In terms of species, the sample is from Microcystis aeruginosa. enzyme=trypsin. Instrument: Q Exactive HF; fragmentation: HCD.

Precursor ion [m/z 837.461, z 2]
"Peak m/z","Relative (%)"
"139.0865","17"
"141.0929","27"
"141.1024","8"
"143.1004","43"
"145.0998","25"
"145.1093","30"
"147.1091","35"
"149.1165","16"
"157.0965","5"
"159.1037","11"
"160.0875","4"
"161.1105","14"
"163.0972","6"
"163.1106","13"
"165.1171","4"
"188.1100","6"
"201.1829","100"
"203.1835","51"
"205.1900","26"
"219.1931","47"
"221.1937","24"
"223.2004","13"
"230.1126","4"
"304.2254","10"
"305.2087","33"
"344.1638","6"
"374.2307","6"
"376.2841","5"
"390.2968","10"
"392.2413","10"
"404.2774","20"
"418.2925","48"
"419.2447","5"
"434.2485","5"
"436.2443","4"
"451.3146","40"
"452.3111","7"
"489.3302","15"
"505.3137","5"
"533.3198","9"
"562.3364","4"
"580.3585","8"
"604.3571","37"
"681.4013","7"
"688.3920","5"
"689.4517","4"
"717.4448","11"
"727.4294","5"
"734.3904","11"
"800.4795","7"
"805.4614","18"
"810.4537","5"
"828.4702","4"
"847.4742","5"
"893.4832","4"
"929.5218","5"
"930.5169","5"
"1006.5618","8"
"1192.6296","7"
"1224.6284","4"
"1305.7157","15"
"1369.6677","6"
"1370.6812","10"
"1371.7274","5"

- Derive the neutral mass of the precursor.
  The m/z less the proton mass (1.00728), all multiplied by 2, is 1672.907 Da.

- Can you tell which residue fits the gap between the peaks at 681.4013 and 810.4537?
  Observed 129.0524, residue mass 129.0426, matched to glutamate (E).

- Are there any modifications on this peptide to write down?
  Yes, namely an iTRAQ 8-plex tag on the N-terminus, oxidation on M5 and an iTRAQ 8-plex tag on K9.

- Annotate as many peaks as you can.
  451.3146 [y1]; 580.3585 [y2]; 681.4013 [y3]; 810.4537 [y4]; 418.2925 [b1]; 489.3302 [b2]; 604.3571 [b3]; 717.4448 [b4]; 562.3364 [y2-H2O]; 893.4832 [y5-CH4SO]; 1006.5618 [y6-CH4SO]; 1192.6296 [y8-CH4SO]; 800.4795 [b5-CH4SO]; 929.5218 [b6-CH4SO]; 390.2968 [a1]; 805.4614 [prec-CH4SO++]; 828.4702 [prec-H2O++]; 305.2087 [intact tag]; 930.5169 [b6-CH4SO isotope]

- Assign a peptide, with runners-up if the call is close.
  [iTRAQ8plex]-LADLM[Oxidation]ETEK[iTRAQ8plex] (99%)

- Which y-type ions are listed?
  y1, y2, y3 and y4.

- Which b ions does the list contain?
  b1, b2, b3 and b4.

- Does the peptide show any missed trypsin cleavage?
  The peptide contains none.

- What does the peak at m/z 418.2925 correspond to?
  Identity of m/z 418.2925: b1 - the first residue (L), charge 1+.